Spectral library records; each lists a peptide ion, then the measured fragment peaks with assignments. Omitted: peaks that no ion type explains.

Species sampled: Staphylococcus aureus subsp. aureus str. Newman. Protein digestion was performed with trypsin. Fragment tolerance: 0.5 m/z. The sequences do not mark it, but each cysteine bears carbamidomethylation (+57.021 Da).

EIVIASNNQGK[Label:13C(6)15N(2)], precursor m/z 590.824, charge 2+
212.21 3 y2
215.09 8 a2
225.13 2 b2-H2O
243.12 10 b2
323.26 3 y3-NH3
324.29 11 b3-H2O
340.27 3 y3
342.20 17 b3
420.23 10 y8^2
427.39 6 a4
437.30 24 b4-H2O or y4-NH3
455.30 13 b4
469.78 17 y9^2
508.33 15 b5-H2O
526.37 16 b5
568.35 15 y5
581.67 74 parent-H2O^2
638.39 3 y6-NH3
655.37 71 y6
709.47 15 b7-H2O
726.44 100 y7
821.39 5 y8-H2O
823.54 15 b8-H2O
839.51 52 y8
938.57 27 y9
951.62 4 b9-H2O
952.61 11 b9-NH3
953.59 7 b9-NH3 isotope
969.67 5 b9
1008.55 1 b10-H2O
1026.65 4 b10
Certainty: very strong, 99%

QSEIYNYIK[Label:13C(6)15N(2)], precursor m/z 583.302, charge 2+
431.33 2 y3
441.26 4 b4-NH3
545.46 7 y4
574.36 100 parent-H2O^2
707.46 3 a6
708.50 21 y5
821.58 3 y6
881.46 2 b7-NH3
950.68 3 y7
Certainty: very strong, 99%

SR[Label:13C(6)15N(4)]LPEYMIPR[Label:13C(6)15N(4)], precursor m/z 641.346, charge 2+
236.20 9 b2-H2O
237.14 9 b2-NH3
254.15 13 b2
264.20 10 y2-H2O
282.15 10 y2
339.35 3 a3
349.25 4 b3-H2O
367.35 5 b3
395.32 3 y3
458.28 15 y7^2
593.37 29 b5
632.09 100 parent-H2O^2
689.43 54 y5
690.58 7 y5 isotope
756.49 11 b6
818.57 9 y6
887.56 16 b7
915.56 74 y7
916.57 13 y7 isotope
972.60 23 a8
1000.60 43 b8
1028.61 42 y8
Certainty: very strong, 99%

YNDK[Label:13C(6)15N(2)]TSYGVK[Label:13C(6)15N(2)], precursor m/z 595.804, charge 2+
261.17 4 b2-NH3
278.08 10 b2
311.20 18 y3
393.24 13 b3
457.22 13 y8^2
474.44 7 y4
505.53 11 y9-H2O^2
514.41 52 y9^2
561.37 21 y5
586.66 100 parent-H2O^2
630.44 6 b5
644.38 6 y6-H2O
662.49 49 y6
663.46 9 y6 isotope
798.61 33 y7
880.53 3 b7
895.67 4 y8-H2O
913.64 55 y8
914.53 5 y8 isotope
937.61 6 b8
1010.71 4 y9-NH3
1018.68 8 b9-H2O
1036.65 16 b9
1037.68 7 b9 isotope
Certainty: very strong, 99%

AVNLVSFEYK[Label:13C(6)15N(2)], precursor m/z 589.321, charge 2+
171.12 3 b2
285.15 18 b3
318.22 9 y2
370.37 10 a4
381.31 3 b4-NH3
398.36 31 b4
429.32 4 y3-H2O
480.32 14 b5-NH3
497.33 33 b5
504.28 14 y8^2
567.44 15 b6-NH3
580.10 73 parent-H2O^2
681.42 100 y5
780.44 86 y6
860.46 9 b8
893.54 19 y7
894.46 4 y7 isotope
1006.68 6 b9-NH3
1007.59 50 y8
1023.68 5 b9
Certainty: very strong, 99%